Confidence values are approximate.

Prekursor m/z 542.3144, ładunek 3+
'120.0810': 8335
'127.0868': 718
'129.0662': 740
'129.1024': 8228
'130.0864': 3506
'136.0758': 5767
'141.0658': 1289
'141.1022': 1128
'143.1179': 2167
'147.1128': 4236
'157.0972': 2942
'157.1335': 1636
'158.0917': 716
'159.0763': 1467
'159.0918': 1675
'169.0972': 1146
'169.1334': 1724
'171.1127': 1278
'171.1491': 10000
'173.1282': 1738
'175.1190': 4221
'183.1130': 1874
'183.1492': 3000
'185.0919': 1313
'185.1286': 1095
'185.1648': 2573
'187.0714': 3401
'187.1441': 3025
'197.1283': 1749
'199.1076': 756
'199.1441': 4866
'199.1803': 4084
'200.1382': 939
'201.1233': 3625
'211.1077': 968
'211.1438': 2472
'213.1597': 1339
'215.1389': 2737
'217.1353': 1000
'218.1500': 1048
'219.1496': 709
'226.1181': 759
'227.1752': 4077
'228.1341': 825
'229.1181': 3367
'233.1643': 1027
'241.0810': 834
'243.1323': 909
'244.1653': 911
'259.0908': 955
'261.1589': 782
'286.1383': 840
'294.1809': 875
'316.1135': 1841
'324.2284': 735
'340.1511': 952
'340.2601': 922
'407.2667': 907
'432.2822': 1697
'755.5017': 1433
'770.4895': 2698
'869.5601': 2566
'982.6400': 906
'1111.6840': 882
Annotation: 147.11 is y1 +K | 770.49 is y7 | 869.56 is y8 +V | 982.64 is y9 +I | 1111.68 is y10 +E | 157.10 is b2 +VG | 286.14 is b3 +E | 130.09 is y1-NH3 | 129.10 is a2
Sequences that fit:
  VGEEVEIVGIRPTVK: 0.99
Mods: none
Elemental formula: C72H125N19O23
Error: +1.1 ppm
Matched intensity: 19%
Bond coverage: 7 of 14
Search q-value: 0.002
From protein: Elongation factor Tu (tuf, A0ABX1TV32)
Location: 241-255
Measured neutral mass: 1623.921 Da
Order taken from the database: V1-G2, E4-V5, G9-V14

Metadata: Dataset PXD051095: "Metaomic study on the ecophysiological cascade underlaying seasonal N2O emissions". Conditions of this sample: organism: wastewater treatment plant microbial community; extract: total protein, tryptic peptides. The protease used was trypsin. The peptide ions were fragmented by HCD; the mass spectrometer was Q Exactive Plus.